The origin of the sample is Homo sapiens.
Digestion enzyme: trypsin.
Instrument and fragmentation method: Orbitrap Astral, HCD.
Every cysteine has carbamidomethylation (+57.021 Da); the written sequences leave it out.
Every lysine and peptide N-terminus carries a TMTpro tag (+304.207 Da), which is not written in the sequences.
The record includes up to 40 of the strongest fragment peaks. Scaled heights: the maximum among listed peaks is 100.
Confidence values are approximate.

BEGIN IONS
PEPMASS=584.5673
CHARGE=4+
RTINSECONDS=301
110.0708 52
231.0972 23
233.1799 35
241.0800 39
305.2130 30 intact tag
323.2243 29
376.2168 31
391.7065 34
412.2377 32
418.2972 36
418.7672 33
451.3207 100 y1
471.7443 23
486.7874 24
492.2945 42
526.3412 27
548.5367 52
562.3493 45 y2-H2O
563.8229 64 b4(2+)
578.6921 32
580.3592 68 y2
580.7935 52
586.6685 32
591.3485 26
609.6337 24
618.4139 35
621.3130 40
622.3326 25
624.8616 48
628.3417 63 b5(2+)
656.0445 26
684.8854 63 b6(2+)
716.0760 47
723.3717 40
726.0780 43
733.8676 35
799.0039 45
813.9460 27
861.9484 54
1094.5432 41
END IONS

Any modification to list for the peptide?
Negative.

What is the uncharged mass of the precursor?
The m/z less the proton mass (1.00728), all multiplied by 4, is 2334.240 Da.

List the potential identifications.
EMKEELEEEEK
Certainty: confident

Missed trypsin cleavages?
The enzyme failed to cut after K3, giving a count of 1.

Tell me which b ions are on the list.
b4, b5 and b6.

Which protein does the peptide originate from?
Rhomboid-related protein 2 (RHBDL2, Q9NX52), residues 19 to 29.

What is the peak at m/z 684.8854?
m/z 684.8854 = b6(2+); the first 6 residues (EMKEEL), charge 2+.